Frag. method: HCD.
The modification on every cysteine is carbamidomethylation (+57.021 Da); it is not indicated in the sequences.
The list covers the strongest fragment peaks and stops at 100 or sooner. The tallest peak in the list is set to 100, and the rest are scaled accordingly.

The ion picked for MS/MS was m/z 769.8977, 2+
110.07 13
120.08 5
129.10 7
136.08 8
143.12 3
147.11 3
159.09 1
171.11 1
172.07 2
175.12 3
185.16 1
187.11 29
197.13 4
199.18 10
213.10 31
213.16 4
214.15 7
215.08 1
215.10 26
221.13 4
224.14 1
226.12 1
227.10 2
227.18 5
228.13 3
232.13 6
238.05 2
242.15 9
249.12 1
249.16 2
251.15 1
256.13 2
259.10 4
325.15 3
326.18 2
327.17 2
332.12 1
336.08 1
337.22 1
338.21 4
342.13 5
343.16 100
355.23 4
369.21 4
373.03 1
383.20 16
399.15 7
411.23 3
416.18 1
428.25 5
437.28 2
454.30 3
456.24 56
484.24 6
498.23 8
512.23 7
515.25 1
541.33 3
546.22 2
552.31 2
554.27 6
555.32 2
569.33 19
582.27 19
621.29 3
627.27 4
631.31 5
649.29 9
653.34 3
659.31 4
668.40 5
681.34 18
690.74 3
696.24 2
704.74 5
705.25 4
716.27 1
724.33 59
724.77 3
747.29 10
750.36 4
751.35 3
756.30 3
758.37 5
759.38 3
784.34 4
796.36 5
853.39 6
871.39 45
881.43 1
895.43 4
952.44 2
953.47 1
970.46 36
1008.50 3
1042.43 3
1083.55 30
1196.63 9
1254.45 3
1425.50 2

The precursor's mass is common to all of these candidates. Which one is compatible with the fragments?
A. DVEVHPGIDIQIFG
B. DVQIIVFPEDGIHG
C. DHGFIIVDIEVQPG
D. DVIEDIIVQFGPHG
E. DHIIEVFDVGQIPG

B (DVQIIVFPEDGIHG). Matched b and y ion counts: 1 for A, 15 for B, 0 for C, 2 for D and 0 for E.

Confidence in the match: 99%
Ion assignments:
110.07,Imm-H
120.08,Imm-F
143.12,internal GI-CO
171.11,internal GI
185.16,internal IV-CO
187.11,a_2
199.18,internal II-CO
213.10,y_2
213.16,internal IV
214.15,internal QI-CO
215.10,b_2
227.10,internal PE
227.18,internal II
228.13,internal VQ
242.15,internal QI
251.15,internal IH
325.15,b_3-H2O
326.18,y_3
342.13,internal PED
343.16,b_3
355.23,internal QII
383.20,y_4
399.15,internal PEDG
428.25,a_4
454.30,internal VQII
456.24,b_4
498.23,y_5
512.23,internal PEDGI
541.33,a_5
569.33,b_5
627.27,y_6
649.29,internal PEDGIH
668.40,b_6
724.33,y_7
853.39,y_8-H2O
871.39,y_8
970.46,y_9
1083.55,y_10
1196.63,y_11